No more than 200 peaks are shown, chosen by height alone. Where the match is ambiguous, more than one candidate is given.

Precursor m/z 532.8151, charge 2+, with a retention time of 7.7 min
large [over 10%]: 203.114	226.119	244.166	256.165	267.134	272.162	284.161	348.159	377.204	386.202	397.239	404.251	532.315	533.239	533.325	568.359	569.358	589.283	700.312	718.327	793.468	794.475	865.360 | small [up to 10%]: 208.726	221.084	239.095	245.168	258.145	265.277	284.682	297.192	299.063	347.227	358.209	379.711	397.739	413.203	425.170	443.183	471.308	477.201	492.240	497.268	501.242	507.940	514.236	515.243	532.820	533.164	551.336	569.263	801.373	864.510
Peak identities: y_4 471.308, y_5 568.359, y_5 2+ 284.682, y_8 864.510, b_2 272.162, b_4 497.268, b_7 793.468, b_7 2+ 397.239, y_5-NH3 551.336, a_2 244.166, prec 2+ 532.820, int(PQ) 226.119, int(PAK) 297.192, a_2 isotope 245.168, b_7 2+ isotope 397.739, y_5 isotope 569.358, b_7 isotope 794.475
Candidate: K[Lactyl]APQPAKPR, 90%
Modified residues: lactylation on K1
Theoretical neutral mass: 1063.6138 Da
Precursor error: +1.7 ppm
Explained intensity: 50%
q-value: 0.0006
Protein: Protein deacetylase HDAC6 (HDAC6, Q9UBN7)
Protein's organism: Homo sapiens

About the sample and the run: Sample organism: Homo sapiens. Recorded for this sample: strain: HepG2; material: cells; health: hepatoblastoma; genotype: SIRT1 knockout; extract: lysine lactylation peptide enrichment (pan anti-Kla). The proteins underwent trypsin digestion. Measured on Q Exactive HF (HCD).